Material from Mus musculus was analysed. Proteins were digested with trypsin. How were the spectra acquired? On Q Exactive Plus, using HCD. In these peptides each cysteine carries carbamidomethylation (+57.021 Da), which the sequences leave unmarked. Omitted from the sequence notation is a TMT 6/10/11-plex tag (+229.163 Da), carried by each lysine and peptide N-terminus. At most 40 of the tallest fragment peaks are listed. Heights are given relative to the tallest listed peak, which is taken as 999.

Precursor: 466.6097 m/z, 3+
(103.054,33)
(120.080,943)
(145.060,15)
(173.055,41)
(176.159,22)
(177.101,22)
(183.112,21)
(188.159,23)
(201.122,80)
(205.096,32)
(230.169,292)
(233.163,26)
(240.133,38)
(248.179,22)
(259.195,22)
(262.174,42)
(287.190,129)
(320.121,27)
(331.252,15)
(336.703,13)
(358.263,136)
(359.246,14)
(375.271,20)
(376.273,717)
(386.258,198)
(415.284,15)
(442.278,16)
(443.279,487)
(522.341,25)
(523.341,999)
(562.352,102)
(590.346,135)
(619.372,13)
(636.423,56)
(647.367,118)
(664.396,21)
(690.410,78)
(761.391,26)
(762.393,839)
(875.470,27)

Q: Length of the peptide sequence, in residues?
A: 9 residues long.

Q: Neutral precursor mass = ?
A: First m/z − 1.00728, then × 3: 1396.807 Da.

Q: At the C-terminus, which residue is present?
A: Lysine [K].

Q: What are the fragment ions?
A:
- y1, 376.27
- y2, 523.34
- y2²⁺, 262.17
- y3, 636.42
- b1, 287.19
- b2, 386.26
- b3, 443.28
- b4, 590.35
- b5, 647.37
- b6, 762.39
- b7, 875.47
- y1-NH3, 359.25
- a1, 259.20
- a2, 358.26
- a3, 415.28
- a4, 562.35
- a5, 619.37
- internal-GD-CO, 145.06
- internal-GD, 173.06
- internal-GF-CO, 177.10
- internal-GF, 205.10
- internal-FGD, 320.12
- immonium F, 120.08
- tag ion, 230.17

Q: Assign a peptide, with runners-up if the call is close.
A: GVGFGDIFK, probability 99%